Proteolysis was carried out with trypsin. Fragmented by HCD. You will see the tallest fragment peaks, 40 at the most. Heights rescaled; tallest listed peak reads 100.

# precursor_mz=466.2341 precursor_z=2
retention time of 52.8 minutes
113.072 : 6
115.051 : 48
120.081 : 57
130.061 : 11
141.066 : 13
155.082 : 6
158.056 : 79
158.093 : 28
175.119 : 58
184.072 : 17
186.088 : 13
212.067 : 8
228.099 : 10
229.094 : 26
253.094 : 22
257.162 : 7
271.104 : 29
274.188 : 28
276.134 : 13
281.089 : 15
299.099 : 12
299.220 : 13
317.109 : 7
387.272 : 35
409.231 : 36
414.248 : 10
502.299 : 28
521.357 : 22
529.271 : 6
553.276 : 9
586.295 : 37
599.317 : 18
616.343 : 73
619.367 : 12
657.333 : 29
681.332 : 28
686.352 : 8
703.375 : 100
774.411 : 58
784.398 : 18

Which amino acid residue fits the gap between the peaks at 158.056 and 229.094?
Observed difference: 71.038. Matching residue: alanine (A). Residue mass: 71.037.

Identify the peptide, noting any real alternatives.
[Carbamyl]-NASNDIVR [0.99]

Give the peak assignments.
130.061,a1
158.056,b1
158.093,y1-NH3
175.119,y1
212.067,b2-NH3
229.094,b2
257.162,y2-NH3
274.188,y2
299.099,b3-NH3
317.109,internal SND
387.272,y3
502.299,y4
599.317,y5-NH3
616.343,y5
686.352,y6-NH3
703.375,y6
774.411,y7

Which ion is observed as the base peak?
The ion y6 gives the peak at m/z 703.375; it corresponds to the last 6 residues (SNDIVR), charge 1+.

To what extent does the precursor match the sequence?
The calculated m/z is 466.2332, so the error is +1.9 ppm.